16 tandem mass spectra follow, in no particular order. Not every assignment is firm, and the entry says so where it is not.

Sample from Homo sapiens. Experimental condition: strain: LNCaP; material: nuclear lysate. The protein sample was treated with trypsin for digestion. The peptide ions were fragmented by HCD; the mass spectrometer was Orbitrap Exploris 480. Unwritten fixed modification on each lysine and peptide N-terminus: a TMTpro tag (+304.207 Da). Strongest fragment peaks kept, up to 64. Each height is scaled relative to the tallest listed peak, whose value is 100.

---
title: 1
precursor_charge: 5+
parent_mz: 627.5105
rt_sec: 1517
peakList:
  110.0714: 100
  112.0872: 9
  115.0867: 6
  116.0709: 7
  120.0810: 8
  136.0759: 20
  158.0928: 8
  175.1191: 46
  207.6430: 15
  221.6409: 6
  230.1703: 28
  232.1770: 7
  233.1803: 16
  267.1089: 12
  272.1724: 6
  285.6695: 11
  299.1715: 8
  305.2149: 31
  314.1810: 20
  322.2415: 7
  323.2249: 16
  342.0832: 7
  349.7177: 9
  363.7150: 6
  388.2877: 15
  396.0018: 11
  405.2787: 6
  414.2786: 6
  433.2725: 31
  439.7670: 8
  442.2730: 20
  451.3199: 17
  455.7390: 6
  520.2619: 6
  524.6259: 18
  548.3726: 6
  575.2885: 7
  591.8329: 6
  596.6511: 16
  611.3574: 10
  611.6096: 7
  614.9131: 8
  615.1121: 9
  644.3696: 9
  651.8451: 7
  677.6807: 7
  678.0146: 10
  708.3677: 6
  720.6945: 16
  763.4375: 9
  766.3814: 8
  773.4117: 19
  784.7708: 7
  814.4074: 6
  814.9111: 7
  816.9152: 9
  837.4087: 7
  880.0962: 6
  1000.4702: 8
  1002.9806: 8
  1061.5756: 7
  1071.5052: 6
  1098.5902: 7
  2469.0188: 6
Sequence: QM(ox)QEHEQDSELREQMSGYKR
Confidence: fairly confident
Competing matches: none found
Bonds covered: 9 of 19
Identified fragments: y1 (175.1191), y8++ (651.8451), y10+++ (524.6259), y12+++ (596.6511), y14+++ (677.6807), y15+++ (720.6945), y16+++ (766.3814), b1 (433.2725), b3 (708.3677), b4 (837.4087), y1-NH3 (158.0928), b3-CH4SO (644.3696), b4-CH4SO (773.4117), a1 (405.2787), imm(H) (110.0714), imm(R-NH3) (112.0872), imm(Y) (136.0759), whole tag (305.2149), y14+++ 13C (678.0146)

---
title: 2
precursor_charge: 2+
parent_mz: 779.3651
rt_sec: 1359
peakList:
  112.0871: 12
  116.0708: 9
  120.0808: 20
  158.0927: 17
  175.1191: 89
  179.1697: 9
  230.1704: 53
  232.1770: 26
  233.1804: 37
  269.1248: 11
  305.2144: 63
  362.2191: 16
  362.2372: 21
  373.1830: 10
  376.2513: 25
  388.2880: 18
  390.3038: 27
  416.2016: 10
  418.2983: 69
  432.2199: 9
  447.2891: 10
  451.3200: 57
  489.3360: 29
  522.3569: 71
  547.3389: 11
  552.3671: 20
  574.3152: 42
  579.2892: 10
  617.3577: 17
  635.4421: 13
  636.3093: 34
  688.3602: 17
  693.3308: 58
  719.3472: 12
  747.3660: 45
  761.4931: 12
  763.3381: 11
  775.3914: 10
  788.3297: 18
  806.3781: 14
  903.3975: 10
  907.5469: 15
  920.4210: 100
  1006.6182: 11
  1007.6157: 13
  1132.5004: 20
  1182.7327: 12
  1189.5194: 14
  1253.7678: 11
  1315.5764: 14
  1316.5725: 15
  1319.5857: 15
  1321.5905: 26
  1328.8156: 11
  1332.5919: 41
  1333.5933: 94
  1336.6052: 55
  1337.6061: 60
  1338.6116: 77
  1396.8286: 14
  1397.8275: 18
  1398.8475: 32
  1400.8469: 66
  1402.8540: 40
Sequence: GPDNSM(ox)GFGAER
Confidence: fairly confident
Competing matches: none found
Bonds covered: 8 of 11
Identified fragments: y1 (175.1191), y4 (432.2199), y5 (579.2892), y6 (636.3093), b1 (362.2372), b3 (574.3152), b4 (688.3602), b5 (775.3914), y1-NH3 (158.0927), y7-CH4SO (719.3472), y8-CH4SO (806.3781), y9-CH4SO (920.4210), y11-CH4SO (1132.5004), p-CH4SO++ (747.3660), imm(R-NH3) (112.0871), imm(F) (120.0808), whole tag (305.2144)

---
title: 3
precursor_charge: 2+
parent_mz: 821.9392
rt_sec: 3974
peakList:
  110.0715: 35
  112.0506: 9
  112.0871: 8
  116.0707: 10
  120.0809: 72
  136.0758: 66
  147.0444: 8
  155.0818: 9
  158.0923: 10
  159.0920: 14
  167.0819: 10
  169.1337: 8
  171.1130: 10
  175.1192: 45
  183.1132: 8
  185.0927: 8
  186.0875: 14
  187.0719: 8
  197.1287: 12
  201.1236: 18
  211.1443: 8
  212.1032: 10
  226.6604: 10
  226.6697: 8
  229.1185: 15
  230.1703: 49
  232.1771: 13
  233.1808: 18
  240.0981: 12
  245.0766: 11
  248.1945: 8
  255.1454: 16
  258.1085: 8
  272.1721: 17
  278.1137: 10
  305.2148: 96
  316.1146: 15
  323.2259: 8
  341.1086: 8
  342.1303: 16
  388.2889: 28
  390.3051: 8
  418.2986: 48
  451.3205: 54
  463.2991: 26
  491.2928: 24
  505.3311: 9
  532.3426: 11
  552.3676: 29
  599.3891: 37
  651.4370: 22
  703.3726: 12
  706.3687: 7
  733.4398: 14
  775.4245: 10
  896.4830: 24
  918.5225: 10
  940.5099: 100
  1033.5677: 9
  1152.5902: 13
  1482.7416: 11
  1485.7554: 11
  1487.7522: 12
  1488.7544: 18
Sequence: WPDPEDLLTPR
Confidence: confident
Competing matches: none found
Bonds covered: 5 of 10
Identified fragments: y1 (175.1192), y2 (272.1721), y5 (599.3891), y8 (940.5099), y10 (1152.5902), b1 (491.2928), b3 (703.3726), y1-NH3 (158.0923), y2-NH3 (255.1454), a1 (463.2991), internal-DPE (342.1303), imm(R-NH3) (112.0871), imm(W) (159.0920), whole tag (305.2148)

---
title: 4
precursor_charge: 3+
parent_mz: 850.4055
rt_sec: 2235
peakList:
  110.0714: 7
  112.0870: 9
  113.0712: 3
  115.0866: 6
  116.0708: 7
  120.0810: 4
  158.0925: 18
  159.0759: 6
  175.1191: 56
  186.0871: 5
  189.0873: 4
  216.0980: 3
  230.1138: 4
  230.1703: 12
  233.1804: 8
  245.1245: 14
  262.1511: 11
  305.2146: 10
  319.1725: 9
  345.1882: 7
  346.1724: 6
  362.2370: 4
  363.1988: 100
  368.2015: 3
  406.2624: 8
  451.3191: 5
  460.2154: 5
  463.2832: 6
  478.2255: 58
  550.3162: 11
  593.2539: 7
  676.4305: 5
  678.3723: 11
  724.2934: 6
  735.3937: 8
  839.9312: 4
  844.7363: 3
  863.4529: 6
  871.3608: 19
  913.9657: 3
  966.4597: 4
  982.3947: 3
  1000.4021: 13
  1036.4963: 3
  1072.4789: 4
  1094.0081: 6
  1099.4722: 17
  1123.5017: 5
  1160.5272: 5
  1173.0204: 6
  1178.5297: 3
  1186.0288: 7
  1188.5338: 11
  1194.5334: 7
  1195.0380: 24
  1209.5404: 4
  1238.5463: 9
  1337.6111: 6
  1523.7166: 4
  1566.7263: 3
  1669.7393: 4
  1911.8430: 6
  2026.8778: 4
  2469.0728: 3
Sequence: TGSQGQCTQVRVEFMDDTSR
Confidence: confident
Competing matches: none found
Bonds covered: 16 of 19
Identified fragments: y1 (175.1191), y2 (262.1511), y3 (363.1988), y4 (478.2255), y5 (593.2539), y6 (724.2934), y7 (871.3608), y8 (1000.4021), y9 (1099.4722), y19++ (1072.4789), b1 (406.2624), b2 (463.2832), b3 (550.3162), b4 (678.3723), b5 (735.3937), b6 (863.4529), b7 (966.4597), b13++ (839.9312), b16++ (1036.4963), b17++ (1094.0081), y1-NH3 (158.0925), y2-NH3 (245.1245), y3-H2O (345.1882), y3-NH3 (346.1724), y4-H2O (460.2154), y8-H2O (982.3947), y10-NH3 (1238.5463), y11-NH3 (1337.6111), y13-NH3 (1566.7263), y14-NH3 (1669.7393), p-NH3+++ (844.7363), internal-QG (186.0871), internal-TS (189.0873), internal-SQ (216.0980), internal-TQ (230.1138), imm(R-NH3) (112.0870), imm(F) (120.0810), whole tag (305.2146)

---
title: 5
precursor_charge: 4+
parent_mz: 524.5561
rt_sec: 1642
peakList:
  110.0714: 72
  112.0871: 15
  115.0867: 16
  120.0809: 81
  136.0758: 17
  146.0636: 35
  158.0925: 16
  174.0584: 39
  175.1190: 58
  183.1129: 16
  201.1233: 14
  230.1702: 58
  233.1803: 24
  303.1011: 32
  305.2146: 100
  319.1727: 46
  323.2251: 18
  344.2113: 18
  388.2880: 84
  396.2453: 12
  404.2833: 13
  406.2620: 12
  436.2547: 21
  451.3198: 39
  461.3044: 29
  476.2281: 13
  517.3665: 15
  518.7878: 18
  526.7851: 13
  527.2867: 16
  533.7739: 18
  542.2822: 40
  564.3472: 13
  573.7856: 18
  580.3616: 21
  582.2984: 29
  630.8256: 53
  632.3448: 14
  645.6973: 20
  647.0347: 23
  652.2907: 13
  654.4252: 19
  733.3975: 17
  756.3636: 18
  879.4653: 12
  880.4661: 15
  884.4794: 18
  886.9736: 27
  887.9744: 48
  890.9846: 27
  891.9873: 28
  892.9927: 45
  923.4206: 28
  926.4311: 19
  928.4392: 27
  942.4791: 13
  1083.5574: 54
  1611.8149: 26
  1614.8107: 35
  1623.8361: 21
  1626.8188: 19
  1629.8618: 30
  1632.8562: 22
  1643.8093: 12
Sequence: MRGTFADKEK
Confidence: confident
Competing matches: none found
Bonds covered: 5 of 9
Identified fragments: y1 (451.3198), y2 (580.3616), y4++ (564.3472), b1 (436.2547), b7 (1083.5574), b7++ (542.2822), b3-NH3 (632.3448), b4-NH3 (733.3975), b5-NH3 (880.4661), b7-NH3++ (533.7739), imm(R-NH3) (112.0871), imm(F) (120.0809), whole tag (305.2146)

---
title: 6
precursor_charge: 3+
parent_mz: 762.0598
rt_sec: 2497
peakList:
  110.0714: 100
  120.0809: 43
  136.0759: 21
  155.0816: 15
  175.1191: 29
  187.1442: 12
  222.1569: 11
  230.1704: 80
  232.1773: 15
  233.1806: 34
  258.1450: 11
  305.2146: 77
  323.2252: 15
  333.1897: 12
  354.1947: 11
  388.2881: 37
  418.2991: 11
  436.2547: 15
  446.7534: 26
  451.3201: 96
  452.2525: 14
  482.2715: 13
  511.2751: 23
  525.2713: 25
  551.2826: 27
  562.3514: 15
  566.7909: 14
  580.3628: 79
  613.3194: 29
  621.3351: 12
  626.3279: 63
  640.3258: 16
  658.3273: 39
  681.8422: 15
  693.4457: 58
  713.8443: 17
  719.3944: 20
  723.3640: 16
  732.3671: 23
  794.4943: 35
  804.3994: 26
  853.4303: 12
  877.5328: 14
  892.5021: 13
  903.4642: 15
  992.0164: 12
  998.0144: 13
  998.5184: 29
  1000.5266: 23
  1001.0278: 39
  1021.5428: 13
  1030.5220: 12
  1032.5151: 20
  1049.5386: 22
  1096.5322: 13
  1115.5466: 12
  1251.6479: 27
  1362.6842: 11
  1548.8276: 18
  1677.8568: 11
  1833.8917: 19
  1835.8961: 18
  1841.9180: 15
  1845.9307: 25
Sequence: MDRNVEM(ox)FM(ox)TIEK
Confidence: confident
Competing matches: none found
Bonds covered: 8 of 12
Identified fragments: y1 (451.3201), y2 (580.3628), y3 (693.4457), y4 (794.4943), b1 (436.2547), b2 (551.2826), b3++ (354.1947), b6 (1049.5386), b6++ (525.2713), y2-H2O (562.3514), y5-CH4SO (877.5328), y9-H2O++ (723.3640), b4-NH3 (804.3994), b5-NH3 (903.4642), b6-NH3 (1032.5151), a6 (1021.5428), imm(F) (120.0809), whole tag (305.2146)

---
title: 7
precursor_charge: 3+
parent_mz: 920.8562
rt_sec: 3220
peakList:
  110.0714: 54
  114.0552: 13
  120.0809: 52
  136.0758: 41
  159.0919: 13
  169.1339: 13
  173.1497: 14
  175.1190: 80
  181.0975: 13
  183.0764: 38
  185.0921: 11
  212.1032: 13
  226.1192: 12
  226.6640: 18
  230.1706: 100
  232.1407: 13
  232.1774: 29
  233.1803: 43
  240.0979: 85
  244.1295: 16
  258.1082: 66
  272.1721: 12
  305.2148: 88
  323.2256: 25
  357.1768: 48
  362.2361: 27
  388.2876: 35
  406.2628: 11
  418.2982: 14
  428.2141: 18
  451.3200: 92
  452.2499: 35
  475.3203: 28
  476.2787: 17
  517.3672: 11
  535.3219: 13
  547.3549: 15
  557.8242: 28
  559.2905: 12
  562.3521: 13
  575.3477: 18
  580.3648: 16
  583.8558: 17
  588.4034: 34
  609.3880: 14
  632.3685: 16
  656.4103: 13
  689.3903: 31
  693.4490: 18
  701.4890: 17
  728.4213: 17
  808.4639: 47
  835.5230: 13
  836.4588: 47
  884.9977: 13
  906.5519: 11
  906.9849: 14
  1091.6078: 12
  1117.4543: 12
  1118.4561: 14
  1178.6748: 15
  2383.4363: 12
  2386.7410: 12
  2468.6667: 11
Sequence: GSLGKDTTSPMELAALEK
Confidence: fairly confident
Competing matches: none found
Bonds covered: 9 of 17
Identified fragments: y1 (451.3200), y2 (580.3648), y3 (693.4490), y5 (835.5230), b1 (362.2361), b3 (562.3521), b6++ (583.8558), b9++ (728.4213), b12++ (906.9849), y15-NH3++ (1091.6078), b6-NH3++ (575.3477), whole tag (305.2148)

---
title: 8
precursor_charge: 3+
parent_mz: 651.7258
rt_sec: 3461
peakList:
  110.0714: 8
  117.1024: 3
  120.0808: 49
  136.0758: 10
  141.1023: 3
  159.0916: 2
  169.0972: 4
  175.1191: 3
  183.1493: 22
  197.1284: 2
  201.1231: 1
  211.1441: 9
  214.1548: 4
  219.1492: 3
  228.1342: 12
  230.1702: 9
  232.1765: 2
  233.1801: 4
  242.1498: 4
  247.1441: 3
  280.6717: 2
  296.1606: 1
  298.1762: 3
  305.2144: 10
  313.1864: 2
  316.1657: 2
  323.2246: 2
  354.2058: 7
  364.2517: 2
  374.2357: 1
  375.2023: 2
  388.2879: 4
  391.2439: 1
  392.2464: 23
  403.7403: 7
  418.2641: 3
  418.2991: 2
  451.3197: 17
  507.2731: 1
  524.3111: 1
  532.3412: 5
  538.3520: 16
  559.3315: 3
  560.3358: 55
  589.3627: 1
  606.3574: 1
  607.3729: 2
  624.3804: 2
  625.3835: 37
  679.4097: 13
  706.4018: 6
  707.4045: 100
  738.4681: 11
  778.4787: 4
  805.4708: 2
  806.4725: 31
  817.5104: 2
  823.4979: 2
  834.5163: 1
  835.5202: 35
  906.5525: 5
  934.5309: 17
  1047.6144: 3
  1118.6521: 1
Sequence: SPAFVQLAPLSSK
Confidence: confident
Competing matches: none found
Bonds covered: 11 of 12
Identified fragments: y1 (451.3197), y2 (538.3520), y3 (625.3835), y4 (738.4681), y5 (835.5202), y5++ (418.2641), y6 (906.5525), b1 (392.2464), b3 (560.3358), b4 (707.4045), b5 (806.4725), b6 (934.5309), b7 (1047.6144), b8 (1118.6521), y3-H2O (607.3729), y5-H2O (817.5104), a1 (364.2517), a3 (532.3412), a4 (679.4097), a5 (778.4787), internal-PA-CO (141.1023), internal-PA (169.0972), internal-PL-CO (183.1493), internal-LS (201.1231), internal-PL (211.1441), internal-QL-CO (214.1548), internal-FV-CO (219.1492), internal-VQ (228.1342), internal-QL (242.1498), internal-FV (247.1441), internal-PLS (298.1762), internal-QLA (313.1864), internal-PAF (316.1657), internal-FVQ (375.2023), imm(F) (120.0808), whole tag (305.2144)

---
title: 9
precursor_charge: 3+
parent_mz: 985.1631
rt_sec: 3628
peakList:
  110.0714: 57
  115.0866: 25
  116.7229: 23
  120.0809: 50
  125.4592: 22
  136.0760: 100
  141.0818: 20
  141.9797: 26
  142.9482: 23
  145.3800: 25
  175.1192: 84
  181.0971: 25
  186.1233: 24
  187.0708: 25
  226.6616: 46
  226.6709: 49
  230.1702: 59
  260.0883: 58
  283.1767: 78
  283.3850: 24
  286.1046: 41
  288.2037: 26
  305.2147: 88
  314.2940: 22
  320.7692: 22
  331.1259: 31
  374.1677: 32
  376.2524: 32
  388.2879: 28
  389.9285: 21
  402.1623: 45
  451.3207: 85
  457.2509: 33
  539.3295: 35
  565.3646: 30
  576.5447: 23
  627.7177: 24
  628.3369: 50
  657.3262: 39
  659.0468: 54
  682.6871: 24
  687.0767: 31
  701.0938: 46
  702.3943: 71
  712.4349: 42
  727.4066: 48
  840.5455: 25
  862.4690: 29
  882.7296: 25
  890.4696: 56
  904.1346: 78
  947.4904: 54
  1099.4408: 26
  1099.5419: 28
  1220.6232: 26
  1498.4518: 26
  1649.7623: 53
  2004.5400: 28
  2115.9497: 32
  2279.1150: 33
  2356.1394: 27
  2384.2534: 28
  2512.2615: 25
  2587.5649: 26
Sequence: HDAVYGPADTMVQYM(ox)ELFNK
Confidence: tentative
Competing matches: HDAVYGPADTM(ox)VQYMELFNK (doubtful)
Identified fragments for the leading candidate: y1 (451.3207), y2 (565.3646), y3 (712.4349), b3 (628.3369), b4 (727.4066), b5 (890.4696), b6 (947.4904), b10-H2O++ (657.3262), imm(H) (110.0714), imm(F) (120.0809), imm(Y) (136.0760), whole tag (305.2147)

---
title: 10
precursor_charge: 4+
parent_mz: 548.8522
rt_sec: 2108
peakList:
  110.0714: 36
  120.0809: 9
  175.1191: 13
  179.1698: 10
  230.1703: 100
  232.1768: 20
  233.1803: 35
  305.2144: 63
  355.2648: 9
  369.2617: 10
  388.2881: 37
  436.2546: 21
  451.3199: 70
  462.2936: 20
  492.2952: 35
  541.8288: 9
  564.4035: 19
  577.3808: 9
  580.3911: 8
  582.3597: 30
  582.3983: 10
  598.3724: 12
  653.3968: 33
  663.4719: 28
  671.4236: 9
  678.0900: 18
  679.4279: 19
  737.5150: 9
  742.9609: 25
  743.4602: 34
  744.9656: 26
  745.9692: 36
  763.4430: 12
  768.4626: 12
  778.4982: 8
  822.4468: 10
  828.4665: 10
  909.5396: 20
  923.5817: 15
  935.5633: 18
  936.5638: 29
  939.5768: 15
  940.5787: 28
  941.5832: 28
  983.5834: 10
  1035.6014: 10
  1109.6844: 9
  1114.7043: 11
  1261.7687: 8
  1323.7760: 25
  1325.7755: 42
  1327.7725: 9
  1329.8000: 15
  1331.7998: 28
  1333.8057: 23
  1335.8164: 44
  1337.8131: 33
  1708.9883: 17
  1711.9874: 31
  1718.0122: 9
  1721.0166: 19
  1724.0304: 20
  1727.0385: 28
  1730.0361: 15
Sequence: KADALKAMK
Confidence: fairly confident
Competing matches: none found
Bonds covered: 5 of 8
Identified fragments: y1 (451.3199), y2 (582.3597), y3 (653.3968), b1 (737.5150), b1++ (369.2617), b3 (923.5817), b3++ (462.2936), whole tag (305.2144)

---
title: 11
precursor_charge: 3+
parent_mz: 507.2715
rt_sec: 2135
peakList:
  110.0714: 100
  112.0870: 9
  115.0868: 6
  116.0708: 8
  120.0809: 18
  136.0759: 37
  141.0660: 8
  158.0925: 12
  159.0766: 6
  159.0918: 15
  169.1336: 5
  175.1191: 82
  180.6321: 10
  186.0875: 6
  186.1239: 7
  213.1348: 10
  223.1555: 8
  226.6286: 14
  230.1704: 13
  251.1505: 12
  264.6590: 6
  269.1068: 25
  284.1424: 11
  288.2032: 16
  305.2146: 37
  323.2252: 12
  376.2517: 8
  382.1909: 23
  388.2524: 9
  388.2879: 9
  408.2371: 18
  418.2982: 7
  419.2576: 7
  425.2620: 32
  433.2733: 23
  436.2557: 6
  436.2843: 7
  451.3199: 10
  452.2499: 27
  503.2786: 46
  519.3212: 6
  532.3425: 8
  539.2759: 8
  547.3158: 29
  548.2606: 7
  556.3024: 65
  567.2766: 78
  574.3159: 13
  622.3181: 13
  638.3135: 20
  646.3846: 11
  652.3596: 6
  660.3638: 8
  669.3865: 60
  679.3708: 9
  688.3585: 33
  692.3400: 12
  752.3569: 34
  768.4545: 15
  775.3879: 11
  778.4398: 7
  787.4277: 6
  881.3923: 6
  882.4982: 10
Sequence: M(ox)DANVLMHLR
Confidence: confident
Competing matches: none found
Bonds covered: 9 of 9
Identified fragments: y1 (175.1191), y2 (288.2032), y3 (425.2620), y3++ (213.1348), y4 (556.3024), y5 (669.3865), y6 (768.4545), y7 (882.4982), b1 (452.2499), b2 (567.2766), b3 (638.3135), b4 (752.3569), y1-NH3 (158.0925), y3-NH3 (408.2371), y5-NH3 (652.3596), b2-CH4SO (503.2786), b3-CH4SO (574.3159), b4-CH4SO (688.3585), b5-CH4SO (787.4277), internal-AN (186.0875), internal-HL-CO (223.1555), internal-HL (251.1505), internal-MH (269.1068), internal-LMH (382.1909), imm(H) (110.0714), imm(R-NH3) (112.0870), whole tag (305.2146)

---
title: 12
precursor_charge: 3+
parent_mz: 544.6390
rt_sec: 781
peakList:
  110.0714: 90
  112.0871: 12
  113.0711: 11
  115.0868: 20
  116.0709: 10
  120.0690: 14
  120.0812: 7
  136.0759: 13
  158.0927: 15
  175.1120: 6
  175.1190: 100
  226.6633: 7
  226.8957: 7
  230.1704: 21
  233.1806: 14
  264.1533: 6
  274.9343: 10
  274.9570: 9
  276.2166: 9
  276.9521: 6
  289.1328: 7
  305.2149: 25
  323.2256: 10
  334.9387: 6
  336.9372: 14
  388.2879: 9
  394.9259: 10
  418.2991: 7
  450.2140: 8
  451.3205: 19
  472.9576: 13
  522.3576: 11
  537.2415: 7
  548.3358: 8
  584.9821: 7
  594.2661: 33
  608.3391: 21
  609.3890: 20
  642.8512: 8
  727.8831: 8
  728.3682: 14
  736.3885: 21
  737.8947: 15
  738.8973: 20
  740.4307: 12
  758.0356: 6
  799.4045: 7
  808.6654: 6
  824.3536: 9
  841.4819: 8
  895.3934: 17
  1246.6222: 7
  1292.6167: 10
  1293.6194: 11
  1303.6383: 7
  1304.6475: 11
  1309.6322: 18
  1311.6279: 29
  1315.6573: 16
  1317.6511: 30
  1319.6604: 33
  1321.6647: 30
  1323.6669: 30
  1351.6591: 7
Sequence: KATEGSGSMR
Confidence: confident
Competing matches: none found
Bonds covered: 6 of 9
Identified fragments: y1 (175.1190), y4 (450.2140), y5 (537.2415), y6 (594.2661), y8 (824.3536), y9 (895.3934), b5++ (548.3358), y1-NH3 (158.0927), y2-NH3 (289.1328), imm(R-NH3) (112.0871), whole tag (305.2149)

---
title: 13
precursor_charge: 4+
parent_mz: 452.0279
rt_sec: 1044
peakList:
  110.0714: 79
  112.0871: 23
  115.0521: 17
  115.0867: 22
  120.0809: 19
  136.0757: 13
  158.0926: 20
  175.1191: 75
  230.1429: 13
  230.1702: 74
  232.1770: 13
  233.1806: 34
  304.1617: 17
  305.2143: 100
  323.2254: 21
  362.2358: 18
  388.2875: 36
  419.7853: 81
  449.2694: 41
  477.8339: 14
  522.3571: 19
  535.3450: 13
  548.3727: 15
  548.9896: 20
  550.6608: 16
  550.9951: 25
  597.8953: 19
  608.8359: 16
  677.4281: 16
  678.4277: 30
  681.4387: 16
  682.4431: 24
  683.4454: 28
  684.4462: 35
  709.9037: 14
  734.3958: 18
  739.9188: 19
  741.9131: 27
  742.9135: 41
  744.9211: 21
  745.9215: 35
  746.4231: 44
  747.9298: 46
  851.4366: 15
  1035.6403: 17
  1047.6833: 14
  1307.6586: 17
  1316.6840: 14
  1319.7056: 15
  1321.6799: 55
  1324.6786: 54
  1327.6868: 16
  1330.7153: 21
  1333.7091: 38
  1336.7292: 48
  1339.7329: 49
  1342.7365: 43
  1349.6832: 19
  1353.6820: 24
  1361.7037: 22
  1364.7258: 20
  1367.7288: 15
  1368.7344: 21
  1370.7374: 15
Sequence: GSMRDKAK
Confidence: fairly confident
Competing matches: none found
Bonds covered: 5 of 7
Identified fragments: y2 (522.3571), y3++ (477.8339), y4++ (535.3450), b1 (362.2358), b2 (449.2694), b5 (851.4366), imm(R-NH3) (112.0871), whole tag (305.2143)

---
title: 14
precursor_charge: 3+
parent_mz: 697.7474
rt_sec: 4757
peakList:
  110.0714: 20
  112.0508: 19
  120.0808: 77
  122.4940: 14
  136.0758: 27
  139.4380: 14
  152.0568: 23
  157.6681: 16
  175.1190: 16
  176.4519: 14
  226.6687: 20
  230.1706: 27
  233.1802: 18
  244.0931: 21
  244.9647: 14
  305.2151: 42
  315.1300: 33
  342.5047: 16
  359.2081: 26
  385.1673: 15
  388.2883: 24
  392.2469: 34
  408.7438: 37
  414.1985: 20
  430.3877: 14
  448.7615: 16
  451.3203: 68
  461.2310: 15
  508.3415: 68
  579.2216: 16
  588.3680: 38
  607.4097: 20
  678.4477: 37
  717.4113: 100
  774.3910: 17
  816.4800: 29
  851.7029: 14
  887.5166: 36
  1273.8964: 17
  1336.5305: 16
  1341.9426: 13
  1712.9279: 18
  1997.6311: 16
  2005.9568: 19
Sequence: SPVEVAQDVLAAVGK
Confidence: confident
Competing matches: none found
Bonds covered: 9 of 14
Identified fragments: y1 (451.3203), y2 (508.3415), y3 (607.4097), y4 (678.4477), b1 (392.2469), b3 (588.3680), b4 (717.4113), b5 (816.4800), b6 (887.5166), internal-AQD (315.1300), internal-VAQD (414.1985), whole tag (305.2151)

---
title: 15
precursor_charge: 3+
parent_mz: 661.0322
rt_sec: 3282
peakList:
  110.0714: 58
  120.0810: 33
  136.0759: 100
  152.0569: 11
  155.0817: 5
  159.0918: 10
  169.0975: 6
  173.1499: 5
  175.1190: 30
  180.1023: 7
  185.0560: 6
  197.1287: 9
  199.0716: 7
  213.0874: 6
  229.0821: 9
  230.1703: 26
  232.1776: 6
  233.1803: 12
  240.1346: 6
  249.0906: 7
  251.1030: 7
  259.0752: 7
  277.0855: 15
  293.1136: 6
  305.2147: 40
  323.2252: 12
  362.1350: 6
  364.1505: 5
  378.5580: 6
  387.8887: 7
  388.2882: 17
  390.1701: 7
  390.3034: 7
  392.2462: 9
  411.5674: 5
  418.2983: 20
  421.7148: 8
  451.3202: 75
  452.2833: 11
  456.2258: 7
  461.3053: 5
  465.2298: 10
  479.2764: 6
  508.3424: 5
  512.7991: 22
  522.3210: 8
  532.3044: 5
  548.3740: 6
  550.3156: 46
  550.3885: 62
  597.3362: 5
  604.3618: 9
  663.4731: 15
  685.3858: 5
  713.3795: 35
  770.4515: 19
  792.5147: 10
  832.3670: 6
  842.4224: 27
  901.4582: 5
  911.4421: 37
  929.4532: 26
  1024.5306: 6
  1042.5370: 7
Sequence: SSAYESLM(ox)EIVK
Confidence: confident
Competing matches: none found
Bonds covered: 11 of 11
Identified fragments: y1 (451.3202), y2 (550.3885), y3 (663.4731), y4 (792.5147), b1 (392.2462), b2 (479.2764), b3 (550.3156), b4 (713.3795), b5 (842.4224), b6 (929.4532), b7 (1042.5370), b3-H2O (532.3044), b6-H2O (911.4421), b7-H2O (1024.5306), a3 (522.3210), a4 (685.3858), a6 (901.4582), internal-M(ox)E-CO (249.0906), internal-M(ox)E-H2O (259.0752), internal-M(ox)E (277.0855), internal-YE (293.1136), internal-AYE (364.1505), internal-LM(ox)E (390.1701), imm(Y) (136.0759), whole tag (305.2147)

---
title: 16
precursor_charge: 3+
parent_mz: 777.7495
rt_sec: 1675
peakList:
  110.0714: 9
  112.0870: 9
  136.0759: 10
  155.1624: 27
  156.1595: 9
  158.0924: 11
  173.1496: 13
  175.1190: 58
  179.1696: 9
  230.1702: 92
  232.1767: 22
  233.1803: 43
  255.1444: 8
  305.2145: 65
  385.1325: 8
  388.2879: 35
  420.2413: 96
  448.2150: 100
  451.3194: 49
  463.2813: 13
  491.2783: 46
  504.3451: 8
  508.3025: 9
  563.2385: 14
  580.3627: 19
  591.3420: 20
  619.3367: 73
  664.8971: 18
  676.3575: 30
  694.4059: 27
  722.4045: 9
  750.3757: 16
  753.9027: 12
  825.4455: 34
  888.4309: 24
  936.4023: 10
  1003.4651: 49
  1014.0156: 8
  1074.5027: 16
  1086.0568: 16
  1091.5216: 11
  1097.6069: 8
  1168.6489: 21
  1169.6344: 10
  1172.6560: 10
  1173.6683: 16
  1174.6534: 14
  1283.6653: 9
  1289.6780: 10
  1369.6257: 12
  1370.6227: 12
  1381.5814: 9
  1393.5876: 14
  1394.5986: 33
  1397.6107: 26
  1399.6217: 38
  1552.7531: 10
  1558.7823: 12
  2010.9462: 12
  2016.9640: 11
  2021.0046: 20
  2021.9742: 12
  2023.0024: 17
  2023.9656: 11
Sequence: DAQGPDDAKMNEK
Confidence: confident
Competing matches: none found
Bonds covered: 11 of 12
Identified fragments: y1 (451.3194), y2 (580.3627), y3 (694.4059), y4 (825.4455), y6++ (664.8971), y7++ (722.4045), b1 (420.2413), b2 (491.2783), b3 (619.3367), b4 (676.3575), b6 (888.4309), b7 (1003.4651), b8 (1074.5027), b9++ (753.9027), a2 (463.2813), a3 (591.3420), internal-GPDD (385.1325), whole tag (305.2145)